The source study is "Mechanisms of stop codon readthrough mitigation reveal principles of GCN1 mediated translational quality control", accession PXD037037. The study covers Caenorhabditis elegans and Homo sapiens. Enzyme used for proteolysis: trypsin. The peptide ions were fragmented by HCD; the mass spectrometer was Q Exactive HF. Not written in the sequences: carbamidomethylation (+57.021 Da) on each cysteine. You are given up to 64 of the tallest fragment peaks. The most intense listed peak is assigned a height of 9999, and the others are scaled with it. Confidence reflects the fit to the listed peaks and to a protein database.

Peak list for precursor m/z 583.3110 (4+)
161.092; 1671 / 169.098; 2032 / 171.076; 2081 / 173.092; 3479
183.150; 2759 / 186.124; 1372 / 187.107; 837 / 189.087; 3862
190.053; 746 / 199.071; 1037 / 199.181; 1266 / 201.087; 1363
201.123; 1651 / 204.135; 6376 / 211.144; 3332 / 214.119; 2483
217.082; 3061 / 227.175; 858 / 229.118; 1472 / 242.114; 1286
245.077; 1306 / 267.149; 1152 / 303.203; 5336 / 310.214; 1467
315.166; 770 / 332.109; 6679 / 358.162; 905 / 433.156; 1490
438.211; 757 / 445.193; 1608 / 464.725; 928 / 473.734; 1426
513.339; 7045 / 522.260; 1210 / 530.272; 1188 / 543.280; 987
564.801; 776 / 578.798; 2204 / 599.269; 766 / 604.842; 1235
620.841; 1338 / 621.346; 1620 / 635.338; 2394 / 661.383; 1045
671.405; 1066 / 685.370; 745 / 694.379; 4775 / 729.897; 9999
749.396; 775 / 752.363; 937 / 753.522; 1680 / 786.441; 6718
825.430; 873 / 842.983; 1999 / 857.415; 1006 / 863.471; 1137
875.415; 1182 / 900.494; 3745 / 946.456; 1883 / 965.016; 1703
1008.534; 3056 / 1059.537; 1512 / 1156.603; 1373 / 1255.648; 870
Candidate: AAATSEDLLAFFREHSAPLVGK (prob. 99%)
Modifications: none; Share of listed intensity explained: 76%; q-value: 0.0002; Source protein: Probable protein disulfide-isomerase A4 (C14B9.2, P34329); Position in protein: 347-368; Taxon: Caenorhabditis elegans; Precursor neutral mass: 2329.215 Da
Peaks accounted for:
ion	m/z
int. TS-CO	161.092
int. AP	169.098
int. TS-H2O	171.076
int. AT	173.092
int. PL-CO	183.150
a3+	186.124
y2-NH3+	187.107
int. TS	189.087
int. SE-H2O	199.071
int. LL-CO	199.181
int. DL-CO	201.123
y2+	204.135
int. PL	211.144
b3+	214.119
int. SE	217.082
int. LL	227.175
int. DL	229.118
int. ED	245.077
y3+	303.203
int. PLV	310.214
b4+	315.166
int. SED	332.109
int. EDL	358.162
int. TSED	433.156
int. SEDL	445.193
y5+	513.339
y11++	620.841
y11++ 13C	621.346
y7+	671.405
y12-H2O++	685.370
y12++	694.379
y13++	729.897
y14++	786.441
y15++	842.983
y16++	900.494
y17++	965.016
y18++	1008.534